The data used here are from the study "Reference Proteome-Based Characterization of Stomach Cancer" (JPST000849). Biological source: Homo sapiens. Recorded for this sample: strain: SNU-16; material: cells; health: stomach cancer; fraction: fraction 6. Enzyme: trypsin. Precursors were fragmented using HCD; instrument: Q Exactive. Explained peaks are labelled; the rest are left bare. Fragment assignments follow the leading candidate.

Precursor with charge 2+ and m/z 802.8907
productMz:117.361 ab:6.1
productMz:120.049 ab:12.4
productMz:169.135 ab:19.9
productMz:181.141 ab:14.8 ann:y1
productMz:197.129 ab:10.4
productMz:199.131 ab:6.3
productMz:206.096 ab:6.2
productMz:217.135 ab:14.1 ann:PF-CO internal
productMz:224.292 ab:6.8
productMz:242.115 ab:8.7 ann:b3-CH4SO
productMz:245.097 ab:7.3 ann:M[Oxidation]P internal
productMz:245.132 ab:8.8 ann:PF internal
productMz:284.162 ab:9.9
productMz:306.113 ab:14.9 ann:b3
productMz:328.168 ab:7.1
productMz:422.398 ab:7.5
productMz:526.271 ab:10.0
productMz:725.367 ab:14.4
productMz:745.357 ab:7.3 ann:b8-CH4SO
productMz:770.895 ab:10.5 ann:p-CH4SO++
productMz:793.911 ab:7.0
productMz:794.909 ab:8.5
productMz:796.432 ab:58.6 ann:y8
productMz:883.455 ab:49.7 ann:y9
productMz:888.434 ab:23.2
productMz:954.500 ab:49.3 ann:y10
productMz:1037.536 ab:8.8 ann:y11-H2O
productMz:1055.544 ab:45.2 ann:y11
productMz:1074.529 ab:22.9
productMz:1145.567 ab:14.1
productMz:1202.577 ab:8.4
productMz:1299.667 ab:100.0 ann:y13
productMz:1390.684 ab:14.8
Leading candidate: SAM[Oxidation]PFTASPASSTTAR[Label:13C(6)] - very likely
Modified residues: oxidation on M3 and a heavy SILAC label on R16
Theoretical neutral mass: 1603.7608 Da
Error: +3.8 ppm
Organism: Homo sapiens
Neutral mass: 1603.767 Da
Stretches of unproven order: S1-M3, P4-F5, P9-A15